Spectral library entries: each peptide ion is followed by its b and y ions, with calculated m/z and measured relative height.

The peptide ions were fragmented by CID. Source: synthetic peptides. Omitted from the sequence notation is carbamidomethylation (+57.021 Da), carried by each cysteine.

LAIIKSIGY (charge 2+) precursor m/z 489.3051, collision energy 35
1) (182.081,7) "y1"
2) (185.128,35) "b2"
3) (239.103,11) "y2"
4) (298.213,26) "b3"
5) (397.245,64) "y7^2"
6) (411.297,15) "b4"
7) (432.763,1) "y8^2"
8) (439.219,4) "y4"
9) (539.392,2) "b5"
10) (567.314,38) "y5"
11) (626.424,1) "b6"
12) (680.398,66) "y6"
13) (739.508,12) "b7"
14) (793.482,100) "y7"
15) (796.529,9) "b8"
16) (864.519,8) "y8"

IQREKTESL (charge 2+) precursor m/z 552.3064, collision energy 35
1) (219.134,13) "y2"
2) (242.150,7) "b2"
3) (328.198,3) "b5^2"
4) (348.177,7) "y3"
5) (378.722,9) "b6^2"
6) (398.251,11) "b3"
7) (431.735,11) "y7^2"
8) (443.243,54) "b7^2"
9) (449.224,5) "y4"
10) (486.759,71) "b8^2"
11) (495.764,100) "y8^2"
12) (527.294,15) "b4"
13) (577.319,8) "y5"
14) (655.389,63) "b5"
15) (706.362,5) "y6"
16) (756.436,12) "b6"
17) (862.463,16) "y7"
18) (885.479,22) "b7"
19) (972.511,2) "b8"
20) (990.521,4) "y8"

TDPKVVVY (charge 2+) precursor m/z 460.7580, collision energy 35
1) (182.081,62) "y1"
2) (281.150,32) "y2"
3) (314.135,4) "b3"
4) (320.687,9) "b6^2"
5) (352.721,1) "y6^2"
6) (370.221,80) "b7^2"
7) (380.218,2) "y3"
8) (442.230,19) "b4"
9) (541.298,20) "b5"
10) (607.381,5) "y5"
11) (640.366,57) "b6"
12) (704.434,2) "y6"
13) (739.435,100) "b7"

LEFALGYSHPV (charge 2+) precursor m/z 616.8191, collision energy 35
1) (215.139,13) "y2"
2) (243.134,17) "b2"
3) (330.161,4) "y6^2"
4) (352.198,8) "y3"
5) (386.703,3) "y7^2"
6) (390.202,20) "b3"
7) (422.222,2) "y8^2"
8) (439.230,20) "y4"
9) (461.239,23) "b4"
10) (495.756,19) "y9^2"
11) (509.753,7) "b9^2"
12) (558.280,18) "b10^2"
13) (560.277,15) "y10^2"
14) (574.324,51) "b5"
15) (602.293,27) "y5"
16) (631.345,13) "b6"
17) (659.315,100) "y6"
18) (772.399,40) "y7"
19) (794.408,31) "b7"
20) (843.436,24) "y8"
21) (881.440,7) "b8"
22) (990.504,38) "y9"
23) (1018.499,13) "b9"
24) (1119.547,2) "y10"

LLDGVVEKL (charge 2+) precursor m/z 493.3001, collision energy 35
1) (227.175,26) "b2"
2) (260.197,13) "y2"
3) (342.202,11) "b3"
4) (389.239,9) "y3"
5) (399.224,2) "b4"
6) (427.753,7) "b8^2"
7) (436.758,2) "y8^2"
8) (498.292,9) "b5"
9) (587.376,3) "y5"
10) (597.361,7) "b6"
11) (644.398,16) "y6"
12) (726.403,12) "b7"
13) (759.425,100) "y7"
14) (854.498,12) "b8"
15) (872.509,6) "y8"

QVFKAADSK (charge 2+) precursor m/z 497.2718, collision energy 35
1) (147.113,4) "y1"
2) (228.134,4) "b2"
3) (234.145,100) "y2"
4) (310.174,8) "y6^2"
5) (375.203,12) "b3"
6) (383.708,8) "y7^2"
7) (420.209,4) "y4"
8) (433.243,8) "y8^2"
9) (491.246,12) "y5"
10) (574.335,8) "b5"
11) (619.341,12) "y6"
12) (645.372,4) "b6"
13) (760.399,92) "b7"
14) (766.409,33) "y7"
15) (847.431,12) "b8"
16) (865.478,4) "y8"